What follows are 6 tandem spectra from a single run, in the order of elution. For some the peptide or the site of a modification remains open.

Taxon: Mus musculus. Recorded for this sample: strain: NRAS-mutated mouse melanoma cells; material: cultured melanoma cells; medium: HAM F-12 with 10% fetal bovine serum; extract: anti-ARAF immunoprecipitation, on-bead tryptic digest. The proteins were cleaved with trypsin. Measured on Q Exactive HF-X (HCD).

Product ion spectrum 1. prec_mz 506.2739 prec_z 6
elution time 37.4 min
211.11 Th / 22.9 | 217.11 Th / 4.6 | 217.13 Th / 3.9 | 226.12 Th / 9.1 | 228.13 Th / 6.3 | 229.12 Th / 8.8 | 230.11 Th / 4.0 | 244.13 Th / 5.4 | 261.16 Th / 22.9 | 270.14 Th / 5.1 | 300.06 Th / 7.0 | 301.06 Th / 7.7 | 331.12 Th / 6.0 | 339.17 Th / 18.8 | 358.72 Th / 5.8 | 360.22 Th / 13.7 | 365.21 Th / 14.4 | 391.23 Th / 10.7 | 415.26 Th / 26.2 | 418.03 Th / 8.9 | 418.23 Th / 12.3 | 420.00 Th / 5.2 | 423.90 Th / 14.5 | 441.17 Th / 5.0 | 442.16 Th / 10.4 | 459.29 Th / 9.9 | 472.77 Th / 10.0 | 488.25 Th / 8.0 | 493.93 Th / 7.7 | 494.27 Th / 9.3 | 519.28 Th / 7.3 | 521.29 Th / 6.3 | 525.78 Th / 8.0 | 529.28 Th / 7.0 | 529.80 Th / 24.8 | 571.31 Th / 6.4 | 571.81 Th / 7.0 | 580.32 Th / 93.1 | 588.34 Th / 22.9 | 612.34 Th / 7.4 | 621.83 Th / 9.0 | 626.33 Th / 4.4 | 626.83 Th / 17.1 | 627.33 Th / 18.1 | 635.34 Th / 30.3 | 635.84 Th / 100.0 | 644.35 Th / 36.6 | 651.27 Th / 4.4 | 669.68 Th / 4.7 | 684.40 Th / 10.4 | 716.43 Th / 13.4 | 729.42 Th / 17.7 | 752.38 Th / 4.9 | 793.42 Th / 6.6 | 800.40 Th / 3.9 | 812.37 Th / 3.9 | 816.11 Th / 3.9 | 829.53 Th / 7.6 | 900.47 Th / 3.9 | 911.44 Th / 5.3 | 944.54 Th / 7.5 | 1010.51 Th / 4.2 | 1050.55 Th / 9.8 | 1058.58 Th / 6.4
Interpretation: VTSVSNPTIKPHSVPSHTLPSHPLTPSSK, 0.60; alternatively something unlisted, 0.40
Precursor neutral mass: 3031.600 Da
Annotation:
211.11 Th / 22.9 [unknown] | 217.11 Th / 4.6 [unknown] | 217.13 Th / 3.9 [unknown] | 226.12 Th / 9.1 [unknown] | 228.13 Th / 6.3 [unknown] | 229.12 Th / 8.8 [unknown] | 230.11 Th / 4.0 [unknown] | 244.13 Th / 5.4 [unknown] | 261.16 Th / 22.9 [unknown] | 270.14 Th / 5.1 [b3-H2O+] | 300.06 Th / 7.0 [unknown] | 301.06 Th / 7.7 [unknown] | 331.12 Th / 6.0 [unknown] | 339.17 Th / 18.8 [unknown] | 358.72 Th / 5.8 [unknown] | 360.22 Th / 13.7 [unknown] | 365.21 Th / 14.4 [y7++] | 391.23 Th / 10.7 [unknown] | 415.26 Th / 26.2 [unknown] | 418.03 Th / 8.9 [unknown] | 418.23 Th / 12.3 [y4+] | 420.00 Th / 5.2 [unknown] | 423.90 Th / 14.5 [unknown] | 441.17 Th / 5.0 [unknown] | 442.16 Th / 10.4 [unknown] | 459.29 Th / 9.9 [unknown] | 472.77 Th / 10.0 [unknown] | 488.25 Th / 8.0 [unknown] | 493.93 Th / 7.7 [unknown] | 494.27 Th / 9.3 [unknown] | 519.28 Th / 7.3 [y5+] | 521.29 Th / 6.3 [unknown] | 525.78 Th / 8.0 [y10++] | 529.28 Th / 7.0 [y15+++] | 529.80 Th / 24.8 [unknown] | 571.31 Th / 6.4 [unknown] | 571.81 Th / 7.0 [unknown] | 580.32 Th / 93.1 [unknown] | 588.34 Th / 22.9 [unknown] | 612.34 Th / 7.4 [unknown] | 621.83 Th / 9.0 [unknown] | 626.33 Th / 4.4 [unknown] | 626.83 Th / 17.1 [unknown] | 627.33 Th / 18.1 [unknown] | 635.34 Th / 30.3 [unknown] | 635.84 Th / 100.0 [unknown] | 644.35 Th / 36.6 [unknown] | 651.27 Th / 4.4 [unknown] | 669.68 Th / 4.7 [unknown] | 684.40 Th / 10.4 [unknown] | 716.43 Th / 13.4 [unknown] | 729.42 Th / 17.7 [y7+] | 752.38 Th / 4.9 [unknown] | 793.42 Th / 6.6 [y15++] | 800.40 Th / 3.9 [unknown] | 812.37 Th / 3.9 [unknown] | 816.11 Th / 3.9 [unknown] | 829.53 Th / 7.6 [unknown] | 900.47 Th / 3.9 [unknown] | 911.44 Th / 5.3 [unknown] | 944.54 Th / 7.5 [unknown] | 1010.51 Th / 4.2 [unknown] | 1050.55 Th / 9.8 [y10+] | 1058.58 Th / 6.4 [y20-H2O++]
Probably co-isolated: EVQTNDLKEVVNK, charge 3, m/z 505.94; its peaks: b2+ at 229.12 | y2+ at 261.16 | y3+ at 360.22 | y4+ at 459.29 | y5+ at 588.34 | y6+ at 716.43 | y8+ at 944.54

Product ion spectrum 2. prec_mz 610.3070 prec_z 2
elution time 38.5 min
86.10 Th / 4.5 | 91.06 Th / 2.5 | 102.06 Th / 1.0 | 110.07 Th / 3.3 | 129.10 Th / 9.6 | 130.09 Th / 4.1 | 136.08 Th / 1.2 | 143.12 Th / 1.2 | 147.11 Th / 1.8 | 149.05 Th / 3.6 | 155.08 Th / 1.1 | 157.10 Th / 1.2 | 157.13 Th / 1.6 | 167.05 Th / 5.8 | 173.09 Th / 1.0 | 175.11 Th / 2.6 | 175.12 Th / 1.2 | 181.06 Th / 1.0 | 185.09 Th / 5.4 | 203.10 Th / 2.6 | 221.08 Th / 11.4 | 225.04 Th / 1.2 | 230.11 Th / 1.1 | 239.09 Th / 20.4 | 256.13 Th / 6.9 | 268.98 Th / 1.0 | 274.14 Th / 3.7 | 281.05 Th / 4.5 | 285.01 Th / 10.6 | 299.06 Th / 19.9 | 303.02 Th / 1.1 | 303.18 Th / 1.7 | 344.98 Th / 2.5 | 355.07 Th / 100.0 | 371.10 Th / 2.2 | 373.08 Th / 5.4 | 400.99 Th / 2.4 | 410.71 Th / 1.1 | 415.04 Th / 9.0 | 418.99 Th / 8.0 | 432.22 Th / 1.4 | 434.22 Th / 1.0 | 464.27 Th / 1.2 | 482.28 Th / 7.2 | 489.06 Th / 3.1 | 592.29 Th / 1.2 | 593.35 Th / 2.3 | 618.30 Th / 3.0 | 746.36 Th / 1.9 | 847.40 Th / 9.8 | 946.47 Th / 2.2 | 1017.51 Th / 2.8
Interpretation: TTAVTQWEQR, 0.90
PTMs: none
Taxon: Mus musculus
Precursor neutral mass: 1218.599 Da
Order not fixed by the main ion series: none
Annotation:
86.10 Th / 4.5 [unknown] | 91.06 Th / 2.5 [unknown] | 102.06 Th / 1.0 [Imm-E] | 110.07 Th / 3.3 [unknown] | 129.10 Th / 9.6 [unknown] | 130.09 Th / 4.1 [unknown] | 136.08 Th / 1.2 [unknown] | 143.12 Th / 1.2 [unknown] | 147.11 Th / 1.8 [unknown] | 149.05 Th / 3.6 [unknown] | 155.08 Th / 1.1 [unknown] | 157.10 Th / 1.2 [unknown] | 157.13 Th / 1.6 [unknown] | 167.05 Th / 5.8 [unknown] | 173.09 Th / 1.0 [unknown] | 175.11 Th / 2.6 [a2+] | 175.12 Th / 1.2 [y1+] | 181.06 Th / 1.0 [unknown] | 185.09 Th / 5.4 [b2-H2O+] | 203.10 Th / 2.6 [b2+] | 221.08 Th / 11.4 [unknown] | 225.04 Th / 1.2 [unknown] | 230.11 Th / 1.1 [unknown] | 239.09 Th / 20.4 [unknown] | 256.13 Th / 6.9 [b3-H2O+] | 268.98 Th / 1.0 [unknown] | 274.14 Th / 3.7 [b3+] | 281.05 Th / 4.5 [unknown] | 285.01 Th / 10.6 [unknown] | 299.06 Th / 19.9 [unknown] | 303.02 Th / 1.1 [unknown] | 303.18 Th / 1.7 [y2+] | 344.98 Th / 2.5 [unknown] | 355.07 Th / 100.0 [unknown] | 371.10 Th / 2.2 [unknown] | 373.08 Th / 5.4 [unknown] | 400.99 Th / 2.4 [unknown] | 410.71 Th / 1.1 [unknown] | 415.04 Th / 9.0 [unknown] | 418.99 Th / 8.0 [unknown] | 432.22 Th / 1.4 [y3+] | 434.22 Th / 1.0 [unknown] | 464.27 Th / 1.2 [unknown] | 482.28 Th / 7.2 [unknown] | 489.06 Th / 3.1 [unknown] | 592.29 Th / 1.2 [unknown] | 593.35 Th / 2.3 [unknown] | 618.30 Th / 3.0 [y4+] | 746.36 Th / 1.9 [y5+] | 847.40 Th / 9.8 [y6+] | 946.47 Th / 2.2 [y7+] | 1017.51 Th / 2.8 [y8+]

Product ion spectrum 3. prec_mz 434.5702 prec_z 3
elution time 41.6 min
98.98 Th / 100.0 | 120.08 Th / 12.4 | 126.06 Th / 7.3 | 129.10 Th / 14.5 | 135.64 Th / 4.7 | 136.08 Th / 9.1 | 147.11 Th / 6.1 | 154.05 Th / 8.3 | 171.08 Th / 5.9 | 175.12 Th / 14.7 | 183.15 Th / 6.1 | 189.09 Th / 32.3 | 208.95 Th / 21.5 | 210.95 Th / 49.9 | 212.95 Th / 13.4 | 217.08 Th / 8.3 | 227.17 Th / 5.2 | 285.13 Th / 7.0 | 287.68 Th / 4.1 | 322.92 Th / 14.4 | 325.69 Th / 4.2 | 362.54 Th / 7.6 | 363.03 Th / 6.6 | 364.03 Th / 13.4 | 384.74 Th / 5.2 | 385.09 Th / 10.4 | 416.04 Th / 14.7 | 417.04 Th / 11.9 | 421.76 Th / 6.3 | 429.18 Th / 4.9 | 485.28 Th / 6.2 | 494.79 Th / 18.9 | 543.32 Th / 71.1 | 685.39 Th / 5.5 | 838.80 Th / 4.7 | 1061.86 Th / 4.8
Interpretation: SEPFRISPVNR, 0.99
PTMs: none
Taxon: Mus musculus
Precursor neutral mass: 1300.689 Da
Order not fixed by the main ion series: S1-E2, F4-R5, I6-S7, P8-N10
Annotation:
98.98 Th / 100.0 [unknown] | 120.08 Th / 12.4 [Imm-F] | 126.06 Th / 7.3 [unknown] | 129.10 Th / 14.5 [unknown] | 135.64 Th / 4.7 [unknown] | 136.08 Th / 9.1 [unknown] | 147.11 Th / 6.1 [unknown] | 154.05 Th / 8.3 [unknown] | 171.08 Th / 5.9 [unknown] | 175.12 Th / 14.7 [y1+] | 183.15 Th / 6.1 [unknown] | 189.09 Th / 32.3 [a2+] | 208.95 Th / 21.5 [unknown] | 210.95 Th / 49.9 [unknown] | 212.95 Th / 13.4 [unknown] | 217.08 Th / 8.3 [b2+] | 227.17 Th / 5.2 [unknown] | 285.13 Th / 7.0 [unknown] | 287.68 Th / 4.1 [unknown] | 322.92 Th / 14.4 [unknown] | 325.69 Th / 4.2 [unknown] | 362.54 Th / 7.6 [y9+++] | 363.03 Th / 6.6 [unknown] | 364.03 Th / 13.4 [unknown] | 384.74 Th / 5.2 [unknown] | 385.09 Th / 10.4 [unknown] | 416.04 Th / 14.7 [unknown] | 417.04 Th / 11.9 [unknown] | 421.76 Th / 6.3 [unknown] | 429.18 Th / 4.9 [unknown] | 485.28 Th / 6.2 [y4+] | 494.79 Th / 18.9 [y8++] | 543.32 Th / 71.1 [y9++] | 685.39 Th / 5.5 [y6+] | 838.80 Th / 4.7 [unknown] | 1061.86 Th / 4.8 [unknown]

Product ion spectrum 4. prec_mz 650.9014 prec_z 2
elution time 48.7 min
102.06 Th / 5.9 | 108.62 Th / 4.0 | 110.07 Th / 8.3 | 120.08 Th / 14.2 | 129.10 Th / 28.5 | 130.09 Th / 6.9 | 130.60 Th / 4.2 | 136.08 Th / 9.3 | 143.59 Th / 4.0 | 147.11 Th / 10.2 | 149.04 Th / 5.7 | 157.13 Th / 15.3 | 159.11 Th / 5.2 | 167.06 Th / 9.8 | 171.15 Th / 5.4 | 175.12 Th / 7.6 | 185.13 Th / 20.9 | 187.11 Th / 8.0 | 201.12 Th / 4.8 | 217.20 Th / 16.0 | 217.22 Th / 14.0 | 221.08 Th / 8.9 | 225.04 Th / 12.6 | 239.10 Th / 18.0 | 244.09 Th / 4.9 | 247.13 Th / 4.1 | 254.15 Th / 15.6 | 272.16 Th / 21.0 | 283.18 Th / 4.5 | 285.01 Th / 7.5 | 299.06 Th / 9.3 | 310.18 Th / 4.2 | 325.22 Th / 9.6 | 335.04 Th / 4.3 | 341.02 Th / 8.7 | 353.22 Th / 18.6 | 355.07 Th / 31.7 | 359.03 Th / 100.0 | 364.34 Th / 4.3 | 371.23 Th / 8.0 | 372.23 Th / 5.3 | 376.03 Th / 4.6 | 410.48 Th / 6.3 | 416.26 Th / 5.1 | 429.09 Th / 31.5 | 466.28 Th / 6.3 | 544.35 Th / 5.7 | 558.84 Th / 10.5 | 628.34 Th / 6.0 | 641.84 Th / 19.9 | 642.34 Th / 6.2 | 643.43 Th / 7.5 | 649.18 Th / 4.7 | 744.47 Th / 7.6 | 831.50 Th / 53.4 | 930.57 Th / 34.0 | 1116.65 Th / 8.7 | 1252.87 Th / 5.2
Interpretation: ALSVVSTVVRAAK, 0.99
PTMs: none
Taxon: Mus musculus
Precursor neutral mass: 1299.788 Da
Order not fixed by the main ion series: A1-L2, V9-A12
Annotation:
102.06 Th / 5.9 [unknown] | 108.62 Th / 4.0 [unknown] | 110.07 Th / 8.3 [unknown] | 120.08 Th / 14.2 [unknown] | 129.10 Th / 28.5 [y1-H2O+] | 130.09 Th / 6.9 [y1-NH3+] | 130.60 Th / 4.2 [unknown] | 136.08 Th / 9.3 [unknown] | 143.59 Th / 4.0 [unknown] | 147.11 Th / 10.2 [y1+] | 149.04 Th / 5.7 [unknown] | 157.13 Th / 15.3 [a2+] | 159.11 Th / 5.2 [unknown] | 167.06 Th / 9.8 [unknown] | 171.15 Th / 5.4 [unknown] | 175.12 Th / 7.6 [unknown] | 185.13 Th / 20.9 [b2+] | 187.11 Th / 8.0 [unknown] | 201.12 Th / 4.8 [y2-NH3+] | 217.20 Th / 16.0 [unknown] | 217.22 Th / 14.0 [unknown] | 221.08 Th / 8.9 [unknown] | 225.04 Th / 12.6 [unknown] | 239.10 Th / 18.0 [unknown] | 244.09 Th / 4.9 [unknown] | 247.13 Th / 4.1 [unknown] | 254.15 Th / 15.6 [b3-H2O+] | 272.16 Th / 21.0 [b3+] | 283.18 Th / 4.5 [unknown] | 285.01 Th / 7.5 [unknown] | 299.06 Th / 9.3 [unknown] | 310.18 Th / 4.2 [unknown] | 325.22 Th / 9.6 [unknown] | 335.04 Th / 4.3 [unknown] | 341.02 Th / 8.7 [unknown] | 353.22 Th / 18.6 [b4-H2O+] | 355.07 Th / 31.7 [unknown] | 359.03 Th / 100.0 [unknown] | 364.34 Th / 4.3 [unknown] | 371.23 Th / 8.0 [b4+] | 372.23 Th / 5.3 [unknown] | 376.03 Th / 4.6 [unknown] | 410.48 Th / 6.3 [unknown] | 416.26 Th / 5.1 [y8++] | 429.09 Th / 31.5 [unknown] | 466.28 Th / 6.3 [unknown] | 544.35 Th / 5.7 [y5+] | 558.84 Th / 10.5 [y11++] | 628.34 Th / 6.0 [unknown] | 641.84 Th / 19.9 [unknown] | 642.34 Th / 6.2 [unknown] | 643.43 Th / 7.5 [y6+] | 649.18 Th / 4.7 [unknown] | 744.47 Th / 7.6 [y7+] | 831.50 Th / 53.4 [y8+] | 930.57 Th / 34.0 [y9+] | 1116.65 Th / 8.7 [unknown] | 1252.87 Th / 5.2 [unknown]

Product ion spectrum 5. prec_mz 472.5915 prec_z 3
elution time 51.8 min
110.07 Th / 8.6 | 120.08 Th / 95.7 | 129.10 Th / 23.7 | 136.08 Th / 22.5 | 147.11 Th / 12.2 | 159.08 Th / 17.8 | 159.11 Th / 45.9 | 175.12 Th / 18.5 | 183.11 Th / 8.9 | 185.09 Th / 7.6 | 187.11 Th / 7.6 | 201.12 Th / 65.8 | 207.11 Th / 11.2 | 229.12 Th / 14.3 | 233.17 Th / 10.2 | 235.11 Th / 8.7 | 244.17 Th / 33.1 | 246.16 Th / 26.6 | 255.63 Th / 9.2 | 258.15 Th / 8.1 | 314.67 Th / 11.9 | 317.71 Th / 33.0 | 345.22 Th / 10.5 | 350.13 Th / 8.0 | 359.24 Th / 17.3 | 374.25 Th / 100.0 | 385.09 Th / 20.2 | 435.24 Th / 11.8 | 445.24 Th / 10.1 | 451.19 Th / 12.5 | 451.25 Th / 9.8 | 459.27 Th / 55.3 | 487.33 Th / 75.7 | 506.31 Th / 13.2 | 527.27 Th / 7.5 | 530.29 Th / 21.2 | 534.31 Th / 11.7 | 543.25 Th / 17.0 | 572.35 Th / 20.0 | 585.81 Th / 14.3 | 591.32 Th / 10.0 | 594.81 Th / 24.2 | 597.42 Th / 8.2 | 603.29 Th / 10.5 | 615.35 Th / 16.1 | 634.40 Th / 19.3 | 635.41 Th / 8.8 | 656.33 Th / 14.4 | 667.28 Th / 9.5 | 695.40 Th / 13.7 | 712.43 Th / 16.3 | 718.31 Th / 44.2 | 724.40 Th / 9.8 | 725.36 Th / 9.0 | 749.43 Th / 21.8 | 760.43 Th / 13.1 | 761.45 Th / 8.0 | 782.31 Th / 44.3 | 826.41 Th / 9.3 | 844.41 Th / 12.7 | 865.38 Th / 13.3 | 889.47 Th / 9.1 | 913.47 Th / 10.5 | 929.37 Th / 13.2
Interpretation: DAERAISTLNGLR, 0.99
PTMs: none
Taxon: Mus musculus
Precursor neutral mass: 1414.753 Da
Order not fixed by the main ion series: D1-A2, E3-A5, S7-T8, G11-L12
Annotation:
110.07 Th / 8.6 [unknown] | 120.08 Th / 95.7 [unknown] | 129.10 Th / 23.7 [unknown] | 136.08 Th / 22.5 [unknown] | 147.11 Th / 12.2 [unknown] | 159.08 Th / 17.8 [a2+] | 159.11 Th / 45.9 [unknown] | 175.12 Th / 18.5 [y1+] | 183.11 Th / 8.9 [unknown] | 185.09 Th / 7.6 [unknown] | 187.11 Th / 7.6 [unknown] | 201.12 Th / 65.8 [unknown] | 207.11 Th / 11.2 [unknown] | 229.12 Th / 14.3 [unknown] | 233.17 Th / 10.2 [unknown] | 235.11 Th / 8.7 [unknown] | 244.17 Th / 33.1 [unknown] | 246.16 Th / 26.6 [unknown] | 255.63 Th / 9.2 [unknown] | 258.15 Th / 8.1 [unknown] | 314.67 Th / 11.9 [unknown] | 317.71 Th / 33.0 [unknown] | 345.22 Th / 10.5 [y3+] | 350.13 Th / 8.0 [unknown] | 359.24 Th / 17.3 [unknown] | 374.25 Th / 100.0 [unknown] | 385.09 Th / 20.2 [unknown] | 435.24 Th / 11.8 [unknown] | 445.24 Th / 10.1 [unknown] | 451.19 Th / 12.5 [unknown] | 451.25 Th / 9.8 [unknown] | 459.27 Th / 55.3 [y4+] | 487.33 Th / 75.7 [unknown] | 506.31 Th / 13.2 [unknown] | 527.27 Th / 7.5 [b10-H2O++] | 530.29 Th / 21.2 [unknown] | 534.31 Th / 11.7 [unknown] | 543.25 Th / 17.0 [b5+] | 572.35 Th / 20.0 [y5+] | 585.81 Th / 14.3 [unknown] | 591.32 Th / 10.0 [unknown] | 594.81 Th / 24.2 [unknown] | 597.42 Th / 8.2 [unknown] | 603.29 Th / 10.5 [unknown] | 615.35 Th / 16.1 [y11++] | 634.40 Th / 19.3 [unknown] | 635.41 Th / 8.8 [unknown] | 656.33 Th / 14.4 [b6+] | 667.28 Th / 9.5 [unknown] | 695.40 Th / 13.7 [unknown] | 712.43 Th / 16.3 [unknown] | 718.31 Th / 44.2 [unknown] | 724.40 Th / 9.8 [unknown] | 725.36 Th / 9.0 [b7-H2O+] | 749.43 Th / 21.8 [unknown] | 760.43 Th / 13.1 [y7+] | 761.45 Th / 8.0 [unknown] | 782.31 Th / 44.3 [unknown] | 826.41 Th / 9.3 [b8-H2O+] | 844.41 Th / 12.7 [b8+] | 865.38 Th / 13.3 [unknown] | 889.47 Th / 9.1 [unknown] | 913.47 Th / 10.5 [unknown] | 929.37 Th / 13.2 [unknown]

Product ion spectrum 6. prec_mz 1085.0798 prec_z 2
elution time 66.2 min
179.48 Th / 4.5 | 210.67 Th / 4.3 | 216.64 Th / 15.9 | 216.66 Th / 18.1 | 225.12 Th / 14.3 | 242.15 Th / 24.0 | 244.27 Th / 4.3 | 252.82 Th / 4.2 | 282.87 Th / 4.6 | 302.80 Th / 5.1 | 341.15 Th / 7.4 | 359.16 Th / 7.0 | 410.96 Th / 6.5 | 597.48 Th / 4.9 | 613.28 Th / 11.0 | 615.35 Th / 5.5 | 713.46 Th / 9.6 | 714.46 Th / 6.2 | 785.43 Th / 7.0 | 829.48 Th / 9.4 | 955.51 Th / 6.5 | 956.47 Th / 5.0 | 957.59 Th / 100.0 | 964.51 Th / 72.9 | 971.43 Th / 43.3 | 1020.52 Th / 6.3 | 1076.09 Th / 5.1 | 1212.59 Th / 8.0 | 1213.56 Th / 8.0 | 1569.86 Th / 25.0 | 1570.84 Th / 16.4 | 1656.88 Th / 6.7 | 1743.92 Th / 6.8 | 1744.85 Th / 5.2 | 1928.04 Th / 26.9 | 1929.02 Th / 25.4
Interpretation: LQPSSSPETGLDPFPSRILK, 0.90
PTMs: none
Taxon: Mus musculus
Precursor neutral mass: 2168.145 Da
Order not fixed by the main ion series: L1-Q2, P3-S4, P7-D12, P13-F14, P15-K20
Annotation:
179.48 Th / 4.5 [unknown] | 210.67 Th / 4.3 [unknown] | 216.64 Th / 15.9 [unknown] | 216.66 Th / 18.1 [unknown] | 225.12 Th / 14.3 [b2-NH3+] | 242.15 Th / 24.0 [b2+] | 244.27 Th / 4.3 [unknown] | 252.82 Th / 4.2 [unknown] | 282.87 Th / 4.6 [unknown] | 302.80 Th / 5.1 [unknown] | 341.15 Th / 7.4 [unknown] | 359.16 Th / 7.0 [PSSS internal] | 410.96 Th / 6.5 [unknown] | 597.48 Th / 4.9 [unknown] | 613.28 Th / 11.0 [PETGLD internal] | 615.35 Th / 5.5 [unknown] | 713.46 Th / 9.6 [y6+] | 714.46 Th / 6.2 [unknown] | 785.43 Th / 7.0 [y14++] | 829.48 Th / 9.4 [unknown] | 955.51 Th / 6.5 [y18-H2O++] | 956.47 Th / 5.0 [unknown] | 957.59 Th / 100.0 [y8+] | 964.51 Th / 72.9 [y18++] | 971.43 Th / 43.3 [unknown] | 1020.52 Th / 6.3 [unknown] | 1076.09 Th / 5.1 [precursor-H2O++] | 1212.59 Th / 8.0 [b12+] | 1213.56 Th / 8.0 [unknown] | 1569.86 Th / 25.0 [y14+] | 1570.84 Th / 16.4 [unknown] | 1656.88 Th / 6.7 [y15+] | 1743.92 Th / 6.8 [y16+] | 1744.85 Th / 5.2 [unknown] | 1928.04 Th / 26.9 [y18+] | 1929.02 Th / 25.4 [unknown]